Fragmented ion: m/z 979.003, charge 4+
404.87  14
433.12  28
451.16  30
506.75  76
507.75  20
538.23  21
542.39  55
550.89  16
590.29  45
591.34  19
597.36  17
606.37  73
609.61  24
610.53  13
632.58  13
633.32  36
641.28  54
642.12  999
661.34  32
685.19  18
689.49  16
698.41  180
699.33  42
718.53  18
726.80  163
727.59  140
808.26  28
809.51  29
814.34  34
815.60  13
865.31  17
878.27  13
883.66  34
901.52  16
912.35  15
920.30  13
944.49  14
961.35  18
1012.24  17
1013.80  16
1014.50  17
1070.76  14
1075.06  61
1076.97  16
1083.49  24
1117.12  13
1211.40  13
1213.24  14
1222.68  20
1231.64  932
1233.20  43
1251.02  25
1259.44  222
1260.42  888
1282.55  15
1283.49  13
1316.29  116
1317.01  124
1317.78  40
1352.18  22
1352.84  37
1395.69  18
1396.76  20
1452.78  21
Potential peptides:
#1 (tmtpro)-TAIAM(diox)GMAQALGPDTPFTAIAGSEIFSLEM(ox)SK(tmtpro) (less likely, 20%)
#2 (tmtpro)-TAIAMGM(diox)AQALGPDTPFTAIAGSEIFSLEM(ox)SK(tmtpro) (less likely, 15%)
Too few site-determining ions to place the modification firmly.
Observed mass: 3911.983 Da
Explained peaks (top candidate): {"451.16": "y1", "538.23": "y2", "814.34": "y4", "1259.44": "y21^2+", "1316.29": "y22^2+", "590.29": "b3", "661.34": "b4", "1083.49": "b8", "642.12": "b10^2+", "698.41": "b11^2+", "1452.78": "b12", "726.80": "b12^2+", "633.32": "a4", "591.34": "b3 iso1"}

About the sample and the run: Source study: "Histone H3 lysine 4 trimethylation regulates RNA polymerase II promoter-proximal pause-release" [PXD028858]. Species sampled: Mus musculus. For digestion, trypsin was used. The peptide ions were fragmented by CID; the mass spectrometer was Orbitrap Fusion Lumos. Fragment tolerance: 0.5 m/z.